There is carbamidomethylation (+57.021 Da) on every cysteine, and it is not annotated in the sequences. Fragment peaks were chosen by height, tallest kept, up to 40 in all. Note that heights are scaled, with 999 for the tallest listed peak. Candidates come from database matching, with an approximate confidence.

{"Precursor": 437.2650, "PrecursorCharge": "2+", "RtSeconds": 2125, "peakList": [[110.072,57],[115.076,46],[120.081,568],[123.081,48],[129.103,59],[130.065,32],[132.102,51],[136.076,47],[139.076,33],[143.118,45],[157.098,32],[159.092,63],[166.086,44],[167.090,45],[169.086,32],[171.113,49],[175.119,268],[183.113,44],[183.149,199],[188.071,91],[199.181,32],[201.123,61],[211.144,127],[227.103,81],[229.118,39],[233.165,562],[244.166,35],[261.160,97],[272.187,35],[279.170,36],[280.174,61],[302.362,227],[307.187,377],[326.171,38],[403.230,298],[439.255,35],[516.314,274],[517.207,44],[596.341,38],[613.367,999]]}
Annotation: 175.12 is y1 | 403.23 is y3 | 516.31 is y4 | 613.37 is y5 | 307.19 is y5 2+ | 261.16 is b2 | 596.34 is y5-NH3 | 233.17 is a2 | 183.15 is int(PL-CO) | 201.12 is int(ID-CO) | 211.14 is int(PL) | 229.12 is int(ID) | 439.26 is int(PLID) | 120.08 is Imm-F
First choice: IFPLIDR
Confidence: highly likely
Formula: C42H68N10O10
Precursor neutral mass: 872.515 Da
Residues the ladder does not order: I1-F2, I5-D6

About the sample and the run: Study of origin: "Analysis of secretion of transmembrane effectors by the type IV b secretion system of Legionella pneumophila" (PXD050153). The sample derives from Legionella pneumophila. Proteins were cut into peptides with trypsin. Instrument: Q Exactive (fragmentation by HCD).